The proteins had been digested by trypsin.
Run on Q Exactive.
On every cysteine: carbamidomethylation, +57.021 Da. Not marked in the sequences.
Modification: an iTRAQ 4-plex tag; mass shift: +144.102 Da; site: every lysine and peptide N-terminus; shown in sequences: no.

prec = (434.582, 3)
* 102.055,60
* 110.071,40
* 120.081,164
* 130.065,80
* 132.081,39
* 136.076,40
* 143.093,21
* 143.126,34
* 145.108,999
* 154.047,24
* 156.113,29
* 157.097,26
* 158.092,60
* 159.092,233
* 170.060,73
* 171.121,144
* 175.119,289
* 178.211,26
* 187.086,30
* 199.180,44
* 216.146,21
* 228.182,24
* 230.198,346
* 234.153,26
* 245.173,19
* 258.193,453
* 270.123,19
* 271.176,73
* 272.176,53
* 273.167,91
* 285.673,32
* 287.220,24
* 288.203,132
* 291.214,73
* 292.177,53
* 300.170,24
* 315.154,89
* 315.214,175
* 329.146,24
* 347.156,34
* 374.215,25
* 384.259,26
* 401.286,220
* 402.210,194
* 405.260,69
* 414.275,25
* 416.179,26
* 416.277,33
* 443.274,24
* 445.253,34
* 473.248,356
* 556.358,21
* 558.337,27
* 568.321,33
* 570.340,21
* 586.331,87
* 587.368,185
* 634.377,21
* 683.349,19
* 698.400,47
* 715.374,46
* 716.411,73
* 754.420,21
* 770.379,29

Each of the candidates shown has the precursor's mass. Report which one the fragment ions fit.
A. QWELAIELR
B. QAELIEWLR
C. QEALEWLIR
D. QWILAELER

Which one? C, QEALEWLIR.

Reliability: confident
Identified fragments: 102.055 imm. E; 145.108 intact tag; 158.092 y1-17; 159.092 imm. W; 175.119 y1; 245.173 a1; 271.176 y2-17; 273.167 b1; 285.673 y4-17(2+); 288.203 y2; 374.215 a2; 384.259 y3-17; 401.286 y3; 402.210 b2; 445.253 a3; 473.248 b3; 558.337 a4; 568.321 b4-18; 570.340 y4-17; 586.331 b4; 587.368 y4; 698.400 y5-18; 715.374 b5; 716.411 y5